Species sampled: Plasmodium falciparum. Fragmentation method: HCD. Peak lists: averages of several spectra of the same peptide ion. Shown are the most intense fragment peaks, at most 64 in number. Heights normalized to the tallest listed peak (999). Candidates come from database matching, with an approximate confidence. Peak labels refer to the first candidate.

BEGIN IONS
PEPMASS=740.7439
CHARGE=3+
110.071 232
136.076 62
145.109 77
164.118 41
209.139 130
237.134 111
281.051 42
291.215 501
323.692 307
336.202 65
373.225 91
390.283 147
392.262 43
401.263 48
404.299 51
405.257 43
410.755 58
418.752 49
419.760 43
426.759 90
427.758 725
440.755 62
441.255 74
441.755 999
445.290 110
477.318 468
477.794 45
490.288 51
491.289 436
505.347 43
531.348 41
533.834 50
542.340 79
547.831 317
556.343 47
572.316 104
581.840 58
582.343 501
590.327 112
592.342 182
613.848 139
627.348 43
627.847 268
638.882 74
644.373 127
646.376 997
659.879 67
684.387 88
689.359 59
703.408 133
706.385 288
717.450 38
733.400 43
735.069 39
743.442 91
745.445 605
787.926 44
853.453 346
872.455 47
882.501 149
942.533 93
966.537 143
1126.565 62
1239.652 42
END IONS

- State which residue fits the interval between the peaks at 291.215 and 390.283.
  The gap comes to 99.068. The residue that fits is valine (V), residue mass 99.068.

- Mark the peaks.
  291.215,y1 +K[+144.1021]
390.283,y2 +V
477.318,y3 +S
592.342,y4 +D
706.385,y5 +N
853.453,y6 +F
966.537,y7 +L
1126.565,y8 +C[+57.0215]
1239.652,y9 +L
787.926,y12^2 +VHV
531.348,b2 +[+144.1021]-K[+144.1021]N
646.376,b3 +D
323.692,b3^2
745.445,b4 +V
373.225,b4^2
882.501,b5 +H
441.755,b5^2
491.289,b6^2 +V
547.831,b7^2 +L
627.847,b8^2 +C[+57.0215]
684.387,b9^2 +L
872.455,b12^2 +FND
689.359,y5-17
717.450,a4
735.069,precursor-17^3
209.139,VH-28 internal
237.134,VH internal
336.202,VHV internal
110.071,immonium H
145.109,whole tag

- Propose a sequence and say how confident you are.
  [+144.1021]-K[+144.1021]NDVHVLC[+57.0215]LFNDSVK[+144.1021] [near certain]